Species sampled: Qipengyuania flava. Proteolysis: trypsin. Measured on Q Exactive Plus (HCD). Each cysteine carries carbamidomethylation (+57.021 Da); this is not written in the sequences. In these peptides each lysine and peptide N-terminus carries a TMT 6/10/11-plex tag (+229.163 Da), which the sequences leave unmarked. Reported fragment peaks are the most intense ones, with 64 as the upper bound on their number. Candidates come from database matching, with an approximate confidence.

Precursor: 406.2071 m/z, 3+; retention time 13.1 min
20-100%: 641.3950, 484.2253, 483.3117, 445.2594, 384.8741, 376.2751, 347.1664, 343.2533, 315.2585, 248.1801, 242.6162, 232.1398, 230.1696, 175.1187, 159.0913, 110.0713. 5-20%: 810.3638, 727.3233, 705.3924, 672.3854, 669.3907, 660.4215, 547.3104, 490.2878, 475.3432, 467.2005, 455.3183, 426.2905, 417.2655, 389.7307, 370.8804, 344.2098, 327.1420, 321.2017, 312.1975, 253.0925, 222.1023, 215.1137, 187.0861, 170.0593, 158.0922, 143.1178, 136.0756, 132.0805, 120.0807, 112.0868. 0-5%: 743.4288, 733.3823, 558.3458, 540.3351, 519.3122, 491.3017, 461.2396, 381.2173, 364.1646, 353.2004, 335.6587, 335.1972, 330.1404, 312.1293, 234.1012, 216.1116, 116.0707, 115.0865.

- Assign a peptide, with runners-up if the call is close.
  IM(+15.99)GWHDGR
Assignment confidence: confident
Close rivals: none in contention

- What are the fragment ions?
  - y1, 175.1187
- y2, 232.1398
- y3, 347.1664
- y4, 484.2253
- y4(2+), 242.6162
- y5(2+), 335.6587
- y6, 727.3233
- y6(2+), 364.1646
- b1, 343.2533
- b2, 490.2878
- b3, 547.3104
- b4, 733.3823
- y1-NH3, 158.0922
- y2-NH3, 215.1137
- y3-NH3, 330.1404
- y4-NH3, 467.2005
- y4-NH3(2+), 234.1012
- y5-NH3(2+), 327.1420
- y7-CH4SO, 810.3638
- b2-CH4SO, 426.2905
- b3-CH4SO, 483.3117
- b4-CH4SO, 669.3907
- a1, 315.2585
- a3, 519.3122
- a4, 705.3924
- p-CH4SO(3+), 384.8741
- internal-HD, 253.0925
- immonium H, 110.0713
- immonium R-NH3, 112.0868
- immonium W, 159.0913
- cleaved tag, 230.1696